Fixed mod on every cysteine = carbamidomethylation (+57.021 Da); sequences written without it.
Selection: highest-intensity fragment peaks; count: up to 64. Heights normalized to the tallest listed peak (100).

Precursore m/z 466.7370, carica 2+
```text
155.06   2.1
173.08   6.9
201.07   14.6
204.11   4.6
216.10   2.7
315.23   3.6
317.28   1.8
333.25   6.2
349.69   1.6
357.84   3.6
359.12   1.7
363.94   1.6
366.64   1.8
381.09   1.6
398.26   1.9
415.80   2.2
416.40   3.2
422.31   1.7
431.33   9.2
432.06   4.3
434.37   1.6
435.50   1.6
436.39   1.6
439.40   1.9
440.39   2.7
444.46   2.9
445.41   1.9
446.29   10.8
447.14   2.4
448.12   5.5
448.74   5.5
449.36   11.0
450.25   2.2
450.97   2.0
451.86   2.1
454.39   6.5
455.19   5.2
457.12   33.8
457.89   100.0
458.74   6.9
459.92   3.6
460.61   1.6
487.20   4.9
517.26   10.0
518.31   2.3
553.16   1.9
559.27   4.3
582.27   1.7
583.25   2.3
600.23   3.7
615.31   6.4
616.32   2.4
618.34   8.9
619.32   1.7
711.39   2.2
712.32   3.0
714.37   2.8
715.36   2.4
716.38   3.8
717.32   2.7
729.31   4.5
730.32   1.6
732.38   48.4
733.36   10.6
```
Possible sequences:
1. AENTALEGK - near certain, 99%
Chemical formula: C38H65N11O16 | Matched intensity: 61% | Precursor neutral mass: 931.459 Da | Order not shown by the fragments: G8-K9
Peak assignments: 457.89 -> precursor-H2O++ | 732.38 -> y7 | 201.07 -> b2 | 446.29 -> y4 | 733.36 -> y7 isotope | 517.26 -> y5 | 431.33 -> y8++ | 618.34 -> y6 | 173.08 -> a2 | 333.25 -> y3 | 487.20 -> b5 | 204.11 -> y2 | 729.31 -> b7 | 712.32 -> b7-NH3 | 714.37 -> y7-H2O | 447.14 -> y4 isotope | 583.25 -> b6-NH3 | 518.31 -> y5 isotope | 711.39 -> b7-H2O | 619.32 -> y6 isotope | 730.32 -> b7 isotope

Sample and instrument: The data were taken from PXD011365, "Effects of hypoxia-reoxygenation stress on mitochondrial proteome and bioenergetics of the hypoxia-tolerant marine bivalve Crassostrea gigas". The sample was obtained from Magallana gigas. Experimental condition: material: gill mitochondria; extract: phosphoprotein-enriched mitochondrial proteins. The peptides result from digestion with trypsin. Expect fragment mass errors of up to 0.5 m/z.